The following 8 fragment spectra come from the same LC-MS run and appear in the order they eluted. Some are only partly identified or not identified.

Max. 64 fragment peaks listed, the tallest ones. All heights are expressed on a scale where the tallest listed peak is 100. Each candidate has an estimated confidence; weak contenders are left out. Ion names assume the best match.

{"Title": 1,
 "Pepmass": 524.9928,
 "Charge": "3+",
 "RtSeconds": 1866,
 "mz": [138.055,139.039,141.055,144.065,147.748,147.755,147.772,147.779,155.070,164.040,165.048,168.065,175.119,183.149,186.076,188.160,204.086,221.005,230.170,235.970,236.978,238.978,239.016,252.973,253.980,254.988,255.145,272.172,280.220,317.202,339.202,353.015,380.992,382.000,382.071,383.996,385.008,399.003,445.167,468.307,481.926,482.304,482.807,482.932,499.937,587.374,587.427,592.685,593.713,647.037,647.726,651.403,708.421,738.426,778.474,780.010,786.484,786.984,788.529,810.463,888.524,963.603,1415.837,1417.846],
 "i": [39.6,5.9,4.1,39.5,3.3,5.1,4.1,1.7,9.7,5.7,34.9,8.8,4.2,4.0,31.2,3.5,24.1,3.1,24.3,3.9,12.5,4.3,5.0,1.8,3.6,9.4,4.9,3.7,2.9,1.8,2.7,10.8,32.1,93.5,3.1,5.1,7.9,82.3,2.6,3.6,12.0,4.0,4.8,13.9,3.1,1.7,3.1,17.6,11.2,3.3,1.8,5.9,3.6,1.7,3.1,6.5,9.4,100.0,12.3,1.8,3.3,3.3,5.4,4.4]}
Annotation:
175.119: y1
272.172: y2
738.426: y6
587.427: b1
963.603: b4
482.304: b4++
587.374: b6++
651.403: b7++
255.145: y2-NH3
786.984: precursor++
230.170: cleaved tag
482.807: b4++ 13C
Assignment: [TMT6plex]-K[TMT6plex]FTQPLQPR
Assignment confidence: 85%
Next best: nothing close
Molecular formula: C67[13C]8H123N17[15N]2O17
Calculated mass: 1571.9553 Da
Error: +0.8 ppm
Intensity explained: 20%
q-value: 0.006
Precursor neutral mass: 1571.957 Da

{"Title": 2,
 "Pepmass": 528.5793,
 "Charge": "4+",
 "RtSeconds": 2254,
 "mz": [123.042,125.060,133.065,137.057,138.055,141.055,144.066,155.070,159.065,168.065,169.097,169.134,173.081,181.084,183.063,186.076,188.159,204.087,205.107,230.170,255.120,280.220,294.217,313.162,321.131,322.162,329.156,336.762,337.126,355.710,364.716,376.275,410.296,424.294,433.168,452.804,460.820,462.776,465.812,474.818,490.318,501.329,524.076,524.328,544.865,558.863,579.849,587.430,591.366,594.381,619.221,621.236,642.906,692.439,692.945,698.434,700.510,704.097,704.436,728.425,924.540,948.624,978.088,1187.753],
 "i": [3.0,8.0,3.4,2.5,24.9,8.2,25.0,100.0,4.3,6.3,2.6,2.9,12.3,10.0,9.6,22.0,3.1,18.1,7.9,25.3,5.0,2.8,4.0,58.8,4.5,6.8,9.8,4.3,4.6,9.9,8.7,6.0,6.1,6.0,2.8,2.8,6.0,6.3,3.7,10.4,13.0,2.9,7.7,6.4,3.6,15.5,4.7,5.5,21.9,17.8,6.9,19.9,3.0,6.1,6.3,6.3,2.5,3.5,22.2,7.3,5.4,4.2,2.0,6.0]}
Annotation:
376.275: y1
490.318: y2
591.366: y3
728.425: y4
364.716: y4++
924.540: y6
462.776: y6++
587.430: b1
294.217: b1++
700.510: b2
424.294: b3++
948.624: b4
474.818: b4++
558.863: b6++
1187.753: b7
594.381: b7++
642.906: b8++
692.439: b9++
355.710: y4-H2O++
465.812: b4-H2O++
524.076: precursor-H2O++++
524.328: precursor-NH3++++
704.436: precursor+++
230.170: cleaved tag
692.945: b9++ 13C
Assignment: [TMT6plex]-K[TMT6plex]IFTPAAPVHTNK[TMT6plex]
Assignment confidence: 99%
Next best: nothing close
Molecular formula: C90[13C]12H166N21[15N]3O23
Calculated mass: 2110.2871 Da
Error: +0.5 ppm
Intensity explained: 35%
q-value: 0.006
Precursor neutral mass: 2110.288 Da

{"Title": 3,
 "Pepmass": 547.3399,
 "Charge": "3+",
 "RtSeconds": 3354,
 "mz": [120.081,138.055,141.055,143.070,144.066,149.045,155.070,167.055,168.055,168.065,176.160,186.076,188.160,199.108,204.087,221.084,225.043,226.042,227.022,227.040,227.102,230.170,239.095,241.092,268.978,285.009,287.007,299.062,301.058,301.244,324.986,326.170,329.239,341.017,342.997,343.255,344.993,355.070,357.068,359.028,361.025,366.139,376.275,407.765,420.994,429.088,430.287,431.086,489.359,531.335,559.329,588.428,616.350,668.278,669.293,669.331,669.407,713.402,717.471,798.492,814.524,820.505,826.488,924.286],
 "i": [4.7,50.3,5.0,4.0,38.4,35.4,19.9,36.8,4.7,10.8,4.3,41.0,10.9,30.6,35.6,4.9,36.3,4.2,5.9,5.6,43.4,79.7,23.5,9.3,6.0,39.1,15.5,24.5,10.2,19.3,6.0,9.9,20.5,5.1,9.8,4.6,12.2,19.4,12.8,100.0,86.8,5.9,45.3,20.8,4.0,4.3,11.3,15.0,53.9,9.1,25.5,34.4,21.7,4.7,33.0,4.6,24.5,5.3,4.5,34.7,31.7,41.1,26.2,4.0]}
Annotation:
376.275: y1
489.359: y2
588.428: y3
717.471: y4
814.524: y5
407.765: y5++
329.239: b1
430.287: b2
559.329: b3
616.350: b4
713.402: b5
826.488: b6
301.244: a1
531.335: a3
798.492: a6
820.505: precursor++
326.170: int PEV
230.170: cleaved tag
Assignment: [TMT6plex]-VTEGPIPEVLK[TMT6plex]
Assignment confidence: 99%
Next best: nothing close
Molecular formula: C70[13C]8H132N14[15N]2O21
Calculated mass: 1638.9962 Da
Error: +1.0 ppm
Intensity explained: 35%
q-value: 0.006
Precursor neutral mass: 1638.998 Da

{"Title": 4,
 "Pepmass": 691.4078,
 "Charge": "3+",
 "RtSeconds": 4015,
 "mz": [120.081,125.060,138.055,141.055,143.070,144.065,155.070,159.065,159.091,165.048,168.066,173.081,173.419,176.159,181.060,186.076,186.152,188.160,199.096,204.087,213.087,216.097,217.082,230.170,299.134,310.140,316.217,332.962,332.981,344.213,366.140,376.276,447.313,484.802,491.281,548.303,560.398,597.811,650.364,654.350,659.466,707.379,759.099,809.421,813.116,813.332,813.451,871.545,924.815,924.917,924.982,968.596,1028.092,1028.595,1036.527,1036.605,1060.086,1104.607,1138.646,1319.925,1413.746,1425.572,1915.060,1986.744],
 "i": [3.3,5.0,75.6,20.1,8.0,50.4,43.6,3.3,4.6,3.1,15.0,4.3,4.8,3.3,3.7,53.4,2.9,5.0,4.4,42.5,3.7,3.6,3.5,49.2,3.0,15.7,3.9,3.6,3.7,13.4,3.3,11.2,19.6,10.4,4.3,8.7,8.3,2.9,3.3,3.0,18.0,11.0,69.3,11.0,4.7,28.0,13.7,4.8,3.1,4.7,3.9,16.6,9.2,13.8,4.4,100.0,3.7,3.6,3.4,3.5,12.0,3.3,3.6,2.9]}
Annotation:
376.276: y1
447.313: y2
560.398: y3
659.466: y4
871.545: y6
968.596: y7
484.802: y7++
344.213: b1
491.281: b2
548.303: b3
1104.607: b7
1413.746: b10
707.379: b10++
813.451: b12++
316.217: a1
1036.605: precursor++
120.081: imm(F)
159.091: imm(W)
230.170: cleaved tag
Assignment: [TMT6plex]-NFGWRTIPPDVIAK[TMT6plex]
Assignment confidence: 99%
Next best: nothing close
Molecular formula: C92[13C]8H156N22[15N]2O23
Calculated mass: 2071.1984 Da
Error: +1.5 ppm
Intensity explained: 36%
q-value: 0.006
Precursor neutral mass: 2071.202 Da

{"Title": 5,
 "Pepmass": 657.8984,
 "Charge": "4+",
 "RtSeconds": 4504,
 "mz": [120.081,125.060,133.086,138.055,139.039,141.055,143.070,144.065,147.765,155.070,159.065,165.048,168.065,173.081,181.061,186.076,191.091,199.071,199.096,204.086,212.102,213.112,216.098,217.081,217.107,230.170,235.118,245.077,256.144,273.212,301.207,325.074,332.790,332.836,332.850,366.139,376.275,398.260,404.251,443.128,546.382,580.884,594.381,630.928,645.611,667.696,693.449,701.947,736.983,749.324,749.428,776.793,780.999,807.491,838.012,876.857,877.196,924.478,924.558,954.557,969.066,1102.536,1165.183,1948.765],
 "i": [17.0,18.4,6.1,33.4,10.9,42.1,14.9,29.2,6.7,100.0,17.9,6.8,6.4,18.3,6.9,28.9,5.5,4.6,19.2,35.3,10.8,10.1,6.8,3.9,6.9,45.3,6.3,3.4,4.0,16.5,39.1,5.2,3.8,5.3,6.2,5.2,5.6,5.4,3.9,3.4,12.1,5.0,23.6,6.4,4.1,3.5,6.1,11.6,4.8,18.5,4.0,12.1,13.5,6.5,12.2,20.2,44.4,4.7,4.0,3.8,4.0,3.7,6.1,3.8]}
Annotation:
376.275: y1
546.382: y3
736.983: y10++
838.012: y12++
776.793: y19+++
301.207: b1
398.260: b2
594.381: b4
693.449: b5
807.491: b7
954.557: b8
273.212: a1
876.857: precursor+++
120.081: imm(F)
230.170: cleaved tag
877.196: precursor+++ 13C
Assignment: [TMT6plex]-APPVVGGFN[Deamidated]SNVGSK[TMT6plex]VLGLK[TMT6plex]
Assignment confidence: 55%
Next best: [TMT6plex]-APPVVGGFNSN[Deamidated]VGSK[TMT6plex]VLGLK[TMT6plex], probability 20%
Localization is not certain.
Precursor neutral mass: 2627.564 Da

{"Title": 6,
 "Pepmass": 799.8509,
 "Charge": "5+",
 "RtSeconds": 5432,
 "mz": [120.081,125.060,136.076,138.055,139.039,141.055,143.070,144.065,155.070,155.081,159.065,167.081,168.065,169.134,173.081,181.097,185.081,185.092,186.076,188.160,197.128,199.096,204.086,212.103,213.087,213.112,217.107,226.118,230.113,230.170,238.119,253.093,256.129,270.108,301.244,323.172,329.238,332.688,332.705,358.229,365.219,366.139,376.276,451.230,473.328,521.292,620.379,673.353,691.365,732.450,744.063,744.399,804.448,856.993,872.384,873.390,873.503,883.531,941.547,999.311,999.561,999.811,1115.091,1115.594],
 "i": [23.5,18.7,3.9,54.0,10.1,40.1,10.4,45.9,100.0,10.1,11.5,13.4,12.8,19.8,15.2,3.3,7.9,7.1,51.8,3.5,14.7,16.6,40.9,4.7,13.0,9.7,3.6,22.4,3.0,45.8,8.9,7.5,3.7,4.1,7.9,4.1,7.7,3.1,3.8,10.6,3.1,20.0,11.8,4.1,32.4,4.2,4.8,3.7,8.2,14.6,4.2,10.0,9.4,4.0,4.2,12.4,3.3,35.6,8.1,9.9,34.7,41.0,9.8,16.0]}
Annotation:
376.276: y1
473.328: y2
883.531: y14++
358.229: b1
521.292: b2
620.379: b6++
856.993: b10++
1115.091: b14++
999.311: precursor++++
120.081: imm(F)
136.076: imm(Y)
230.170: cleaved tag
999.561: precursor++++ 13C
999.811: precursor++++ 13C2
1115.594: b14++ 13C
Assignment: [TMT6plex]-QYLTFK[TMT6plex]PQTFTYHDPVLRPGILGNFEPK[TMT6plex] selected as M+1
Assignment confidence: 85%
Next best: nothing close
Molecular formula: C181[13C]12H292N41[15N]3O47
Calculated mass: 3993.2125 Da
Intensity explained: 29%
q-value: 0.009
Precursor neutral mass: 3994.218 Da (M+1 peak)

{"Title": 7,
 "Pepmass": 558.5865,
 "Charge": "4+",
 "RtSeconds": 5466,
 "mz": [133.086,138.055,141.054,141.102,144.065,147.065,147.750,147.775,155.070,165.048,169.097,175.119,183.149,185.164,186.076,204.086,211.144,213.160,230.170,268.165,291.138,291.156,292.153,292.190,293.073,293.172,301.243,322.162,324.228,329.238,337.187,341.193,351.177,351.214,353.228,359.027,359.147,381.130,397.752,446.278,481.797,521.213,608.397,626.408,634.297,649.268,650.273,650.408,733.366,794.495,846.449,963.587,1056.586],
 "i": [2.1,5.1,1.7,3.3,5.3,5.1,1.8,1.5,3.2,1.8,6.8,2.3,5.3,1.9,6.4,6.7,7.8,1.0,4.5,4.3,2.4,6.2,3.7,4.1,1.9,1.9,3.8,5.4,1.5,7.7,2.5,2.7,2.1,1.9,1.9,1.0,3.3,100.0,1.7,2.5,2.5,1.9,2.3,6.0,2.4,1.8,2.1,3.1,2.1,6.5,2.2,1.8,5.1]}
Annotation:
175.119: y1
521.213: y4
634.297: y5
733.366: y6
846.449: y7
1056.586: y9
329.238: b1
626.408: b4
794.495: b6
608.397: b4-H2O
301.243: a1
230.170: cleaved tag
Assignment: [TMT6plex]-VPVTPAPAVIPILVIAC[Carbamidomethyl]DR selected as M+1
Assignment confidence: 99%
Next best: nothing close
Molecular formula: C100[13C]4H177N24[15N]O26S
Calculated mass: 2229.3122 Da
Intensity explained: 17%
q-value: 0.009
Precursor neutral mass: 2230.317 Da (M+1 peak)

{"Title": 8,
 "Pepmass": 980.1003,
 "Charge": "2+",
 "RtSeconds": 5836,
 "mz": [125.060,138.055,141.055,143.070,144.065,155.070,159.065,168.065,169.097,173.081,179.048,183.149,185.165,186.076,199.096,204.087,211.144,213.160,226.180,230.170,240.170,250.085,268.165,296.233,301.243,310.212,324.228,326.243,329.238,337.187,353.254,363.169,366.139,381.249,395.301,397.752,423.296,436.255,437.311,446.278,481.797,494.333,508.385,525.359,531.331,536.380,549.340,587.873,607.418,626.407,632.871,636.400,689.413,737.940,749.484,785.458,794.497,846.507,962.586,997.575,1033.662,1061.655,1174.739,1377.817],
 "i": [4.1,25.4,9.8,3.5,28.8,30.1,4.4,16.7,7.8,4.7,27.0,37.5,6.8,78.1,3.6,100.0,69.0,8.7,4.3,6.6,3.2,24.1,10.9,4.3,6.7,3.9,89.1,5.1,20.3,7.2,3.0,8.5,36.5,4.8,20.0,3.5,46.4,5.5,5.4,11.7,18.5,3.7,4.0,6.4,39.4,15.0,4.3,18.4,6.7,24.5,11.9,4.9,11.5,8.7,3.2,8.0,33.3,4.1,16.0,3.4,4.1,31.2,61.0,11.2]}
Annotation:
179.048: y1
250.085: y2
363.169: y3
785.458: y7
329.238: b1
525.359: b3
626.407: b4
794.497: b6
962.586: b8
1061.655: b9
1174.739: b10
301.243: a1
1033.662: a9
268.165: int PAV
310.212: int VIP
324.228: int IPI
326.243: int ILV
337.187: int PAPA
381.249: int PAVI
423.296: int VIPI
436.255: int PAPAV
437.311: int IPIL
536.380: int PILVI
549.340: int PAPAVI
607.418: int PILVIA
230.170: cleaved tag
Assignment: [TMT6plex]-VPVTPAPAVIPILVIAC[Carbamidomethyl]
Assignment confidence: 99%
Next best: nothing close
Molecular formula: C90[13C]4H160N19[15N]O22S
Calculated mass: 1958.1841 Da
Error: +1.0 ppm
Intensity explained: 42%
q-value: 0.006
Precursor neutral mass: 1958.186 Da

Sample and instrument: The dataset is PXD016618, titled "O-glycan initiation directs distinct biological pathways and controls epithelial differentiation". The sample originates from Homo sapiens. Sample conditions: run type: fraction series; strain: HaCaT; material: keratinocyte cell line; extract: Jacalin lectin enriched desialylated O-glycopeptides; method: TMT10plex, Orbitrap Fusion, HCD/ETD; mixed conditions: wild type, GALNT1 knockout, GALNT2 knockout, GALNT3 knockout (three clones each); fraction: high pH fraction 8. Protein digestion was performed with trypsin.